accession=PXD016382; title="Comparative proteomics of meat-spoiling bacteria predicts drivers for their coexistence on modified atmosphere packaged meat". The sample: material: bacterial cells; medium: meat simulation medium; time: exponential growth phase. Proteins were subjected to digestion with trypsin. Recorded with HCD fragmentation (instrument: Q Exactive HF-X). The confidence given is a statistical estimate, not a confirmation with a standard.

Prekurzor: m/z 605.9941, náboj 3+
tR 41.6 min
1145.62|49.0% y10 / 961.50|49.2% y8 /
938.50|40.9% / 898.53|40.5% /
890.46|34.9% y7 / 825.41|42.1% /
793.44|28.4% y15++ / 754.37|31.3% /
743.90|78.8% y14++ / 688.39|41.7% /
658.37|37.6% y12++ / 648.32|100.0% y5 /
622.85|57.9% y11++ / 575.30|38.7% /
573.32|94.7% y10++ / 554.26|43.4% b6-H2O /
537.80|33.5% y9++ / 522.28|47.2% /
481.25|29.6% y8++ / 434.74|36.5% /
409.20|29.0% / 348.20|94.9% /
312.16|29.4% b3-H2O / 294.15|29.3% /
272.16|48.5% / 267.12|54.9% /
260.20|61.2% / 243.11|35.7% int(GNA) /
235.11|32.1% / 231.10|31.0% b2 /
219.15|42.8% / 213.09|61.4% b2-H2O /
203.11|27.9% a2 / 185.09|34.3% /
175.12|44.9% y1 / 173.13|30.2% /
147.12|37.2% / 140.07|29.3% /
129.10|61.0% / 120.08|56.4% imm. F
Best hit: ETVGNAVALANKPNFDR
Estimated probability: 99%
PTMs: none
Elemental formula: C78H126N24O26
Calculated monoisotopic mass: 1814.9275 Da
Precursor error: +18.1 ppm
Bonds covered: 10 of 16
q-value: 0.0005
Precursor neutral mass: 1814.960 Da
Cleavage: one end was not made by the enzyme
Residues whose order the peaks leave open: E1-T2, G4-N5, N11-K12, P13-D16